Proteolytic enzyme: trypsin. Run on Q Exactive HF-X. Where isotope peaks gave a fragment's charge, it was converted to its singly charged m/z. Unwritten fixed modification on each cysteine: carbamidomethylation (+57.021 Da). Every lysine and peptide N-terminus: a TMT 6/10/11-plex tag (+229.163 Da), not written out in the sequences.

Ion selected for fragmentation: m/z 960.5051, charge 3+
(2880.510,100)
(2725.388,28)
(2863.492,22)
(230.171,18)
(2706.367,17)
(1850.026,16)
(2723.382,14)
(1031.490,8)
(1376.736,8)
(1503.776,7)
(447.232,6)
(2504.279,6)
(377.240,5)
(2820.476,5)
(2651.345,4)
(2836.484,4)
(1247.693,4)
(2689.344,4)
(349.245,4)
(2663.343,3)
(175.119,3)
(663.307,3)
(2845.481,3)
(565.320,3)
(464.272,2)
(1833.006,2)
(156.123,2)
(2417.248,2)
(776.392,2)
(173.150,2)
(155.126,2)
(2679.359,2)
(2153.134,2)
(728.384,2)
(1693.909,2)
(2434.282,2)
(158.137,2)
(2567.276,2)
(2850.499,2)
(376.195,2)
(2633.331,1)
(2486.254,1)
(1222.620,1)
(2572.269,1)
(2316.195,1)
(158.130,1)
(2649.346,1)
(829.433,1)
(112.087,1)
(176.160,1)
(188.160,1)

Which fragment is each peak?
y_1 +R 175.119, y_4 +SGG 376.195, y_5 +A 447.232, y_7 +SE 663.307, y_8 +L 776.392, y_10 +NK 1247.693, y_11 +E 1376.736, b_1 +F 377.240, b_2 +S 464.272, b_3 +T 565.320, b_4 +Y 728.384, b_5 +T 829.433, b_7 +SD 1031.490, b_9 +KD 1503.776, a_1 349.245, imm R-NH3 112.087, tag ion 230.171

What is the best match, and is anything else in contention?
FSTYTSDKDENKLSEASGGR
Match confidence: 99%
Other possibilities: n/a

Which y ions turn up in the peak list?
y1, y4, y5, y7, y8, y10 and y11.